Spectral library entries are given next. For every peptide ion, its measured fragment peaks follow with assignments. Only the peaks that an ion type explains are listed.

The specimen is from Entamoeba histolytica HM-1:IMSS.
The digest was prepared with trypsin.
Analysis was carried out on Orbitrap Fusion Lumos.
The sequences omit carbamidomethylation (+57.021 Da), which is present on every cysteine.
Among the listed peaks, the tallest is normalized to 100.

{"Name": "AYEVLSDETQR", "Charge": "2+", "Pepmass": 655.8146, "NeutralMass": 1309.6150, "mzs": [136.076,158.093,173.128,175.119,183.113,185.165,201.124,207.113,211.108,213.160,229.118,235.108,265.118,286.151,293.113,303.177,324.192,332.109,336.156,342.203,364.150,387.199,392.182,404.226,415.704,435.224,463.220,515.258,533.268,576.303,648.295,717.314,718.303,735.326,830.399,831.392,848.410,929.469,947.478,1058.510,1076.521], "intensities": [60,2,2,14,8,3,13,98,2,2,10,72,3,3,12,3,2,1,2,2,55,2,5,10,2,5,9,2,23,2,20,3,2,96,5,4,100,2,52,8,43], "ion": ["Imm-Y","y1-NH3","internal-LS-CO","y1","internal-LS-H2O","internal-VL-CO","internal-LS","a2","internal-EV-H2O","internal-VL","internal-EV","b2","internal-YE-CO","y2-NH3","internal-YE","y2","internal-EVL-H2O","internal-SDE","a3","internal-EVL","b3","y3-NH3","internal-YEV","y3","y7-H2O++","a4","b4","y4-H2O","y4","b5","y5","y6-H2O","y6-NH3","y6","y7-H2O","y7-NH3","y7","y8-H2O","y8","y9-H2O","y9"]}
Confidence: almost certain

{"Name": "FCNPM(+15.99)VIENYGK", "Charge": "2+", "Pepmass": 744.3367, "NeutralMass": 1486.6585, "mzs": [186.124,204.134,280.111,308.106,344.164,367.198,422.148,457.250,481.241,501.766,533.766,586.292,592.273,610.283,700.331,723.366,822.436,905.472,969.473,1002.524,1066.522,1116.567,1180.569], "intensities": [10,27,25,100,18,19,20,11,31,9,66,10,9,50,11,51,40,9,12,87,79,24,22], "ion": ["y2-H2O","y2","a2","b2","internal-PM(+15.99)V","y3","b3","internal-PM(+15.99)VI","y4","y9-CH4SO++","y9++","internal-PM(+15.99)VIE","y5-H2O","y5","internal-PM(+15.99)VIEN","y6","y7","y8-CH4SO","y8","y9-CH4SO","y9","y10-CH4SO","y10"]}
Confidence: almost certain

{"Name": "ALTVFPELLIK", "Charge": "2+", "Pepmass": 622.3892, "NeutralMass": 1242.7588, "mzs": [147.113,157.133,173.128,183.113,185.128,187.144,197.128,201.124,215.140,260.197,268.165,286.177,340.186,356.734,367.235,373.282,374.172,430.271,453.271,712.460,859.531,958.595,1059.644], "intensities": [33,100,59,16,48,39,18,59,12,21,57,38,40,21,15,15,10,16,24,89,97,27,37], "ion": ["y1","a2","internal-TV-CO","internal-TV-H2O","b2","internal-LT-CO","internal-LT-H2O","internal-TV","internal-LT","y2","b3-H2O","b3","internal-PEL","y6++","b4-H2O","y3","internal-FPE","y7++","internal-PELL","y6","y7","y8","y9"]}
Confidence: almost certain

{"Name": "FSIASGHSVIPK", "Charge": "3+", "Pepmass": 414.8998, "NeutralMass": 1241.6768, "mzs": [130.086,147.113,207.113,226.155,235.108,244.166,340.708,357.250,369.220,412.735,437.252,448.254,504.797,543.350,548.313,680.409,737.429,824.462,895.499], "intensities": [9,23,52,22,21,100,6,9,6,17,5,29,7,9,6,5,8,18,27], "ion": ["y1-NH3","y1","a2","y2-H2O","b2","y2","y6++","y3","y7++","y8++","internal-HSVI","y9++","y10++","y5","y11++","y6","y7","y8","y9"]}
Confidence: almost certain